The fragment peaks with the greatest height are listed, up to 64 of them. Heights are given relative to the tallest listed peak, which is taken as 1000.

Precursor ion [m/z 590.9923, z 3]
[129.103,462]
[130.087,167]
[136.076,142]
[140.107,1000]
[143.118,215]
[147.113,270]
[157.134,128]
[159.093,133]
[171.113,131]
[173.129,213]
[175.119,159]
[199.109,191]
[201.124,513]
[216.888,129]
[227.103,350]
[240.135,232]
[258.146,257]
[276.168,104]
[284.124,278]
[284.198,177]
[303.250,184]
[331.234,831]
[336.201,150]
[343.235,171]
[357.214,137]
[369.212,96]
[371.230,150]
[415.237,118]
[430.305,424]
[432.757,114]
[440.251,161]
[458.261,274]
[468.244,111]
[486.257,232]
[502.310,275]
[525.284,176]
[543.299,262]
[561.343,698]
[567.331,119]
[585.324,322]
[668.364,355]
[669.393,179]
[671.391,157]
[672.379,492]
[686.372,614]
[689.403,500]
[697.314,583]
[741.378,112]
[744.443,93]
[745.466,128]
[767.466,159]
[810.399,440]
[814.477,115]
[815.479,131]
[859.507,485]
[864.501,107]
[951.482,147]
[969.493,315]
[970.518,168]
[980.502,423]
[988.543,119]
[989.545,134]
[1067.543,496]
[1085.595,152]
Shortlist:
1) DLKEVTPEGLQMVK(prop)K - very likely, 90%
PTMs: propionylation on K14 | Molecular formula: C78H135N19O25S | Precursor mass error: -2.6 ppm | Backbone bonds with an ion: 12 of 14 | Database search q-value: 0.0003 | Taxon: Homo sapiens
Fragment ions: 129.103 -> y1-H2O; 130.087 -> y1-NH3; 143.118 -> internal GL-CO; 147.113 -> y1; 171.113 -> internal GL; 199.109 -> internal TP; 201.124 -> a2; 227.103 -> internal PE; 240.135 -> internal KE-H2O; 258.146 -> internal KE; 284.124 -> internal PEG; 284.198 -> internal VK(prop); 331.234 -> y2; 357.214 -> b3; 371.230 -> internal LKE; 415.237 -> internal MVK(prop); 430.305 -> y3; 458.261 -> a4; 468.244 -> b4-H2O; 486.257 -> b4; 543.299 -> y9^2; 561.343 -> y4; 585.324 -> b5; 668.364 -> b6-H2O; 672.379 -> y5-NH3; 686.372 -> b6; 689.403 -> y5; 859.507 -> y7; 951.482 -> b9-H2O; 969.493 -> b9; 988.543 -> y8; 989.545 -> y8 13C; 1085.595 -> y9

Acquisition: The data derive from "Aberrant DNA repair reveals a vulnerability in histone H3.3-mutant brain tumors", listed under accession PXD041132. The sample originates from Homo sapiens. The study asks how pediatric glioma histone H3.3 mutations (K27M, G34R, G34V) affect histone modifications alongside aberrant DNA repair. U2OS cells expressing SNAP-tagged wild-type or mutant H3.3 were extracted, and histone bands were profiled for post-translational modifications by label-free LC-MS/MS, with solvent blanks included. Experimental condition: strain: U2OS; material: cells (histone gel bands from total extract). The digest was prepared with trypsin. How were the spectra acquired? On Q Exactive HF, using HCD.